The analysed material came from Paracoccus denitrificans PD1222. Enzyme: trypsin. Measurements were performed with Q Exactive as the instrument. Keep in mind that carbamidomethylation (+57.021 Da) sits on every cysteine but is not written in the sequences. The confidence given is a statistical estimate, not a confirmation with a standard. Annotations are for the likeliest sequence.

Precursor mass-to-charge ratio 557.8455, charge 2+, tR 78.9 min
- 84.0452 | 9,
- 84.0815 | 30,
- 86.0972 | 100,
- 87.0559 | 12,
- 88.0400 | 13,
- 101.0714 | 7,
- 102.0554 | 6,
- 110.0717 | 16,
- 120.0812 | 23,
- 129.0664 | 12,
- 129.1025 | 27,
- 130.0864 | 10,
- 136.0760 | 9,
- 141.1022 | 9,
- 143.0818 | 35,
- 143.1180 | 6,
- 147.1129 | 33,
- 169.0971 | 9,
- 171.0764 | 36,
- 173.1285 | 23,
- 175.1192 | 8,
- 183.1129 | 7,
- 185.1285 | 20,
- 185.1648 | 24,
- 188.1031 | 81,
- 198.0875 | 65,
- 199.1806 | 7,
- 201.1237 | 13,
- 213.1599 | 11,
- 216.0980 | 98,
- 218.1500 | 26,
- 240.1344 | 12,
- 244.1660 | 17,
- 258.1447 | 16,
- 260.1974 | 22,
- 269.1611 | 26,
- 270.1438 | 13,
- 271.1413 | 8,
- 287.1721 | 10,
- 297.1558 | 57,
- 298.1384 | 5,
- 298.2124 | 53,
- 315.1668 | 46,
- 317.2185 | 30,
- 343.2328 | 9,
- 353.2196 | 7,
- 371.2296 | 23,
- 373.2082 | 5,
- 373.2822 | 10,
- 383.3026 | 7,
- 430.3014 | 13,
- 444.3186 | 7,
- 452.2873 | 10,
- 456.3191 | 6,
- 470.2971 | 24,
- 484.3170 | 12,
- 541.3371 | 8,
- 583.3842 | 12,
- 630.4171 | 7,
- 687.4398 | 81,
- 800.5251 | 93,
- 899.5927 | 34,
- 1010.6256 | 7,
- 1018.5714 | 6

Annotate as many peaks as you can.
147.1129 = y1+ +K, 218.1500 = y2+ +A, 317.2185 = y3+ +V, 430.3014 = y4+ +L, 630.4171 = y6+ +SL, 687.4398 = y7+ +G, 800.5251 = y8+ +I, 899.5927 = y9+ +V, 216.0980 = b2+ +NT, 315.1668 = b3+ +V, 129.1025 = y1-H2O+, 130.0864 = y1-NH3+, 201.1237 = y2-NH3+, 198.0875 = b2-H2O+, 297.1558 = b3-H2O+, 298.1384 = b3-NH3+, 87.0559 = a1+, 188.1031 = a2+, 287.1721 = a3+, 185.1648 = internal VI-CO, 213.1599 = internal VI, 240.1344 = internal IGS-H2O, 258.1447 = internal IGS, 371.2296 = internal TVIG, 84.0815 = imm. K-NH3, 86.0972 = imm. L/I

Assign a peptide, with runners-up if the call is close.
NTVIGSLLVAK, very strong

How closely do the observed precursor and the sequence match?
The computed m/z is 557.8452; the error is therefore +0.6 ppm.